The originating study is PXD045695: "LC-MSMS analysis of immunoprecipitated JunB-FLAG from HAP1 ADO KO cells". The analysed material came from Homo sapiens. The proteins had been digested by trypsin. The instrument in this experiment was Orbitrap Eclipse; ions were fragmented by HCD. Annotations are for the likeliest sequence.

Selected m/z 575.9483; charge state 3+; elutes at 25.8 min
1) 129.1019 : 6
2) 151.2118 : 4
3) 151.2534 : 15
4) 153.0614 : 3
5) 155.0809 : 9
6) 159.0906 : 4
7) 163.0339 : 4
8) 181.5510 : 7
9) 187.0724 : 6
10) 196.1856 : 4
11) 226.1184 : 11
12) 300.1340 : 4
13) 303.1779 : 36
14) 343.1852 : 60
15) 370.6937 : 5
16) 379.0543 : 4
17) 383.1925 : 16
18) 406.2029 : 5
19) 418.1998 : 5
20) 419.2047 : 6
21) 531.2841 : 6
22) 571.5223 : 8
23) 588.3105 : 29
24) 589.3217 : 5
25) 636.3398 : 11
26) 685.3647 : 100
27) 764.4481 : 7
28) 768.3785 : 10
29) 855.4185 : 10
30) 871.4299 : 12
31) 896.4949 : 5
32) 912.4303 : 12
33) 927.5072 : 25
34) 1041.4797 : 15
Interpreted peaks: {"y6": 685.3647, "y6²⁺": 343.1852, "y2": 303.1779, "y5": 588.3105, "int. PGLD": 383.1925, "b11": 1041.4797, "b10": 912.4303, "y8": 871.4299, "b9": 855.4185, "b8": 768.3785, "b2": 155.0809, "y4": 531.2841, "int. GE": 187.0724, "b9-H2O²⁺": 419.2047, "y3": 418.1998, "W immonium": 159.0906}
Likeliest peptide: GPWKGGNASGEPGLDQR (0.99)
PTMs: none
Chemical formula: C73H112N24O25
Calculated mass: 1724.8230 Da
Error: +0.0 ppm
Share of listed intensity explained: 72%
Backbone bonds with an ion: 9 of 16
Source protein: Lysine-specific demethylase 3B (KDM3B, Q7LBC6)
Precursor neutral mass: 1724.823 Da
Order taken from the database: G1-P2, W3-A8, Q16-R17